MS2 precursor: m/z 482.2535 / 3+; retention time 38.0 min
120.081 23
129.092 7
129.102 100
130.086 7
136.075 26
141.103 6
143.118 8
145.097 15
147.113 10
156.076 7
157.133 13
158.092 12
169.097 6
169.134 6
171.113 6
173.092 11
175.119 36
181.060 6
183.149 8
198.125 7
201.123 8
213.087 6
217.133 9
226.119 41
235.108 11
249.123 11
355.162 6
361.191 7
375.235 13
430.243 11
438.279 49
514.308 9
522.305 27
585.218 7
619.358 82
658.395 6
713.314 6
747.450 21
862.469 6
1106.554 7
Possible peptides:
1. IPQEDDKPFTVR: 99%
PTMs: none
Molecular formula: C64H101N17O21
Monoisotopic mass: 1443.7358 Da
Precursor error: +2.0 ppm
Explained intensity: 38%
Bonds covered: 7 of 11
Observed mass: 1443.739 Da
Residues whose order the peaks leave open: I1-Q3, E4-D5, T10-V11
What each peak is:
175.119 → y1
375.235 → y3
522.305 → y4
619.358 → y5
747.450 → y6
862.469 → y7
1106.554 → y9
158.092 → y1-NH3
183.149 → a2
355.162 → internal-PQE
585.218 → internal-PQEDD
713.314 → internal-PQEDDK
120.081 → F immonium

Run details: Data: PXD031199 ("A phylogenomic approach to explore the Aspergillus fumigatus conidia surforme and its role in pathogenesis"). The sample: material: conidial surface peptides (trypsin shaving); medium: potato dextrose agar. The protein sample was treated with trypsin for digestion. MS/MS acquired on Q Exactive HF.